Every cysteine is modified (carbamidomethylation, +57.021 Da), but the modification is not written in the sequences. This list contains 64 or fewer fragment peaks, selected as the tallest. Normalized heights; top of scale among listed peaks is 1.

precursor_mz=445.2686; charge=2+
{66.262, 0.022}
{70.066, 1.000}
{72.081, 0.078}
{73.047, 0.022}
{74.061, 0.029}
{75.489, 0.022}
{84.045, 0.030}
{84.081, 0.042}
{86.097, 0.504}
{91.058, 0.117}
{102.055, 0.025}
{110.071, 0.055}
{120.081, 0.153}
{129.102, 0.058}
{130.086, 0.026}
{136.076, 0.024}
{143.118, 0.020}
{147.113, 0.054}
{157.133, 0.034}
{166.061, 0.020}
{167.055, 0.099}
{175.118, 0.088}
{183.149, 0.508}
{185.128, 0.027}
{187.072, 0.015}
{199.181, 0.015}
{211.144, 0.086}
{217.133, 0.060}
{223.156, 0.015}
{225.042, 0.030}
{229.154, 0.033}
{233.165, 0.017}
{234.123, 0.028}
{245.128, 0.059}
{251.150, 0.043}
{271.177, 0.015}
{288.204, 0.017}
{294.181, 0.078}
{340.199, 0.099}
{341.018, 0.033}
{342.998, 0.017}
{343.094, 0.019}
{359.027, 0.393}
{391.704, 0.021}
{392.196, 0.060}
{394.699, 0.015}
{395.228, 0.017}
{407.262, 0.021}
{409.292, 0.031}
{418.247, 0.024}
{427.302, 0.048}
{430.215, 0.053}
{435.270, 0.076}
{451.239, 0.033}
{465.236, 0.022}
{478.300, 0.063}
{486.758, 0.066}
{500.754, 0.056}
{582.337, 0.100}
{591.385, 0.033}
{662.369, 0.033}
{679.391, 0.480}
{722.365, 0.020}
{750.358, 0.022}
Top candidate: PIPFFLR (prob. 95%)
Intensity explained: 62%; Bond coverage: 5 of 6; Precursor neutral mass: 888.523 Da
Ions assigned: y1 = 175.12, y2 = 288.20, y3 = 435.27, y4 = 582.34, y5 = 679.39, y5²⁺ = 340.20, b2 = 211.14, y2-NH3 = 271.18, y3-NH3 = 418.25, y5-NH3 = 662.37, a2 = 183.15, int(PF-CO) = 217.13, int(PF) = 245.13, int(PFF) = 392.20, immonium P = 70.07, immonium L/I = 86.10, immonium F = 120.08

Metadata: The sample derives from Mus musculus. Sample details: genotype: wild type. The protease used was trypsin. Mass spectrometer Q Exactive Plus, fragmentation HCD.